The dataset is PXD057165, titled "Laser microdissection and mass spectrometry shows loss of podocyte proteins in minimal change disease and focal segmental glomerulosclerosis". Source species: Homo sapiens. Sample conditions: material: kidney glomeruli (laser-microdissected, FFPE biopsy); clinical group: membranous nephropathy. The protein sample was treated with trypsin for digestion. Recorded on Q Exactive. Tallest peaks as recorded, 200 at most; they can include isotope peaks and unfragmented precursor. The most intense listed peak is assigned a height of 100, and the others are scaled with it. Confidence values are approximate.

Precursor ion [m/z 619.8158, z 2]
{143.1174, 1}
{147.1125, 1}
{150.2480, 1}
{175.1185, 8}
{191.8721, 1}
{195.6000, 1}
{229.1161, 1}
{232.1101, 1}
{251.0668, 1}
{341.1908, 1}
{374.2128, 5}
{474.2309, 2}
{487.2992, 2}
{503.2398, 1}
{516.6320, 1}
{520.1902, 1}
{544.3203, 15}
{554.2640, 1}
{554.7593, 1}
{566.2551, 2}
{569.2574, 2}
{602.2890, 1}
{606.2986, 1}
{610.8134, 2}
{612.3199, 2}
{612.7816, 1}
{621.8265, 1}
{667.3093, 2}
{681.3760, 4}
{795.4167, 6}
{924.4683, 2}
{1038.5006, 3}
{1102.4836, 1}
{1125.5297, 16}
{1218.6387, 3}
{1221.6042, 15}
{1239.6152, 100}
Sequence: LSNENHGIAQR
Confidence: high, 99%
Modified residues: none
Calculated mass: 1237.6163 Da
Precursor mass error: +0.6 ppm
Explained intensity: 32%
Bonds covered: 9 of 10
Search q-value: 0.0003
Protein's organism: Homo sapiens
Stretches of unproven order: A9-Q10
What each peak is:
y1+	175.1185
y6++	341.1908
y3+	374.2128
y4+	487.2992
y5+	544.3203
y10-H2O++	554.2640
precursor-H2O++	610.8134
y6+	681.3760
y7+	795.4167
y8+	924.4683
y9+	1038.5006
y10+	1125.5297